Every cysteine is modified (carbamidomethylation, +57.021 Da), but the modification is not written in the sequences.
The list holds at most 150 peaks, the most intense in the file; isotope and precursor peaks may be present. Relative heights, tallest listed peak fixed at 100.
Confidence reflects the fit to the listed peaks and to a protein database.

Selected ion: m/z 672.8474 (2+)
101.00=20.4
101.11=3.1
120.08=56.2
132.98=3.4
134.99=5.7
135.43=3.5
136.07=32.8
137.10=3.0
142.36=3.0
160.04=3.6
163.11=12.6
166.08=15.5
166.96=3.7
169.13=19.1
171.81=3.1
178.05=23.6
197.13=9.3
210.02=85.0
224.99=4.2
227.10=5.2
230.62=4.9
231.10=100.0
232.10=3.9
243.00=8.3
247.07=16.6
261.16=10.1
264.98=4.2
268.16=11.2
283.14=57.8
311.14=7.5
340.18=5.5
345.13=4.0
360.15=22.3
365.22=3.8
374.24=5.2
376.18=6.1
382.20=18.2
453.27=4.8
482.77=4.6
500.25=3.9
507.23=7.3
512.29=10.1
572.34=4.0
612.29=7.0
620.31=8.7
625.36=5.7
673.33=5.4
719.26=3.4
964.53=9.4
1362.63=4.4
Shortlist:
* MDIFLLPVANPD	secure
Formula: C62H97N13O18S
Theoretical neutral mass: 1343.6795 Da
Mass error: +0.5 ppm
Share of listed intensity explained: 39%
Protein's organism: Homo sapiens
Precursor neutral mass: 1343.680 Da
Residues whose order the peaks leave open: M1-D2, P7-A9, P11-D12
Ion assignments: 231.10: y2; 120.08: immonium F; 360.15: b3; 382.20: int PVAN; 247.07: b2; 268.16: int PVA; 620.31: b5; 507.23: b4; 612.29: y6; 376.18: int DIF; 374.24: int IFL; 345.13: y3; 232.10: y2 iso1

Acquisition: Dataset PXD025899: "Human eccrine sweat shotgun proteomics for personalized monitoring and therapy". organism=Homo sapiens. The sample: material: eccrine sweat; clinical group: healthy. Digestion of the proteins employed trypsin. Run on Q Exactive Plus. Processing: isotope clusters collapsed and converted to charge 1; other peaks left as measured.